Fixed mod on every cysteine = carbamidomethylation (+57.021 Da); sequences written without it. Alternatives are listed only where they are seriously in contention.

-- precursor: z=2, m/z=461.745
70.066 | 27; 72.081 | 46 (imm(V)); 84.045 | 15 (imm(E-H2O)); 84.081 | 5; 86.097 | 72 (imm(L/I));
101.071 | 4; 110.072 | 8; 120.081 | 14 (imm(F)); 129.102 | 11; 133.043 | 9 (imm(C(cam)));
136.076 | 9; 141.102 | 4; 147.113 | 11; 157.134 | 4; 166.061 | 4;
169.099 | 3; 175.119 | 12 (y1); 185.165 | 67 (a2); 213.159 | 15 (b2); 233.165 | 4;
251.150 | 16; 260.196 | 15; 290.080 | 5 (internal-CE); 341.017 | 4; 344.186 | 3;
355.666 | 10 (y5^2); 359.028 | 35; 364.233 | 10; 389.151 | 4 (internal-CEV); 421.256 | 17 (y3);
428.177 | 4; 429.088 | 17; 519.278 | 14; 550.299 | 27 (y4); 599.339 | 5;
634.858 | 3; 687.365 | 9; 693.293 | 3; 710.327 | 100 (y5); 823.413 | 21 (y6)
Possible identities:
#1 VLCEVFR: near certain, 99%
Formula: C41H67N11O11S; Intensity explained: 65%; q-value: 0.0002; Source protein: Squalene synthase (SMACR_07413, A0A8S8ZKQ9); Position in protein: 344-350; Species: Sordaria macrospora; Neutral mass: 921.475 Da; Residues the ladder does not order: V5-F6

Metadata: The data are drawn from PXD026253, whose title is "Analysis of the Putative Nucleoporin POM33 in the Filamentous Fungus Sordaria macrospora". Organism: Sordaria macrospora. Sample conditions: material: mycelium; medium: biomalt maize medium (BMM), liquid; time: 3 days growth; extract: anti-TagRFP-T pulldown, in-gel tryptic digest. The enzyme used for digestion was trypsin. Instrument for these spectra: Q Exactive HF. Peaks come from MaxQuant's processed lists, in which most multiply charged fragments are given as 1+.